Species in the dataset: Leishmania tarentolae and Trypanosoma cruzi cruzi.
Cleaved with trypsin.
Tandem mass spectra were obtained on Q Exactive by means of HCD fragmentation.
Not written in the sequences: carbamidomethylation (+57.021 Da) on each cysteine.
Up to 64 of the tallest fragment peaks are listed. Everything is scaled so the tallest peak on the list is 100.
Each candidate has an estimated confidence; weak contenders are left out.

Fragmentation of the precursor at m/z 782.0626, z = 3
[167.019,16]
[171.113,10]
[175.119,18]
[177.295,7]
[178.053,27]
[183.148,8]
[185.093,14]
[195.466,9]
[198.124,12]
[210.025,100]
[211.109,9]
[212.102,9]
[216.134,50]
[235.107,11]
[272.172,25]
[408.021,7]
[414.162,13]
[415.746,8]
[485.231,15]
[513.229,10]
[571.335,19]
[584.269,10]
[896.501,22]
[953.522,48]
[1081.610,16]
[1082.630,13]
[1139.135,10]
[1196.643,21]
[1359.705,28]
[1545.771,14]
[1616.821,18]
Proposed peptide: SKPSDNVAWYDKGPVEWLPR (prob. 99%)
Chemical formula: C108H158N28O31
Calculated mass: 2343.1648 Da
Matched intensity: 58%
Cleavages seen: 11 of 19
Observed mass: 2343.166 Da
Residues whose order the peaks leave open: S1-K2, P3-V7, P14-E16, W17-L18
Fragment matches:
- 175.119: y1
- 272.172: y2
- 571.335: y4
- 896.501: y7
- 953.522: y8
- 1081.610: y9
- 1196.643: y10
- 1359.705: y11
- 1545.771: y12
- 1616.821: y13
- 216.134: b2
- 198.124: b2-H2O
- 171.113: internal VA
- 185.093: internal PS
- 414.162: internal PSDN
- 513.229: internal PSDNV
- 584.269: internal PSDNVA